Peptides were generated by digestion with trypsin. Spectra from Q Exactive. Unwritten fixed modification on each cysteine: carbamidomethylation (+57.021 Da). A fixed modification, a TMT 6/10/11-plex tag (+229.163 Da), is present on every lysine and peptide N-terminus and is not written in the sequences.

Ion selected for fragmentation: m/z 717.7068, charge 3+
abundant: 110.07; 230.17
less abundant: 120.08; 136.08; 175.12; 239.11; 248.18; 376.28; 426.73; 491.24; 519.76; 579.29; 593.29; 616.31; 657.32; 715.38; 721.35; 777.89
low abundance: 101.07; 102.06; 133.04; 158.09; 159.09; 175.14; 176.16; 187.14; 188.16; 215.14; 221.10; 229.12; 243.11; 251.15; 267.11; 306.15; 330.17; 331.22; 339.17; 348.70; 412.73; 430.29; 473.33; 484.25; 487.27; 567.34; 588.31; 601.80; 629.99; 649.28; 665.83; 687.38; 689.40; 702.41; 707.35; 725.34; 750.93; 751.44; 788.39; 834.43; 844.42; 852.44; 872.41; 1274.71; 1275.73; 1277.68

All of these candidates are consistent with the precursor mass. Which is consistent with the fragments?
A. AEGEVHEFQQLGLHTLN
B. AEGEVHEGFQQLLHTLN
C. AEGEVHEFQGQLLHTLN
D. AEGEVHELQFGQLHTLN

B

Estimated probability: 0.99
Fragment annotation: imm(Q) = 101.07, imm(E) = 102.06, imm(H) = 110.07, imm(F) = 120.08, internal-TL-CO = 187.14, internal-TL = 215.14, internal-HT-H2O = 221.10, y2-NH3 = 229.12, whole tag = 230.17, internal-HT = 239.11, internal-LH = 251.15, internal-HE = 267.11, y3-NH3 = 330.17, b6 2+ = 426.73, y4 = 484.25, b3 = 487.27, b7 2+ = 491.24, b8 2+ = 519.76, a4 = 588.31, b9 2+ = 593.29, b4 = 616.31, b10 2+ = 657.32, a5 = 687.38, b5 = 715.38, b11 2+ = 721.35, b12 2+ = 777.89, b13 2+ = 834.43, b6 = 852.44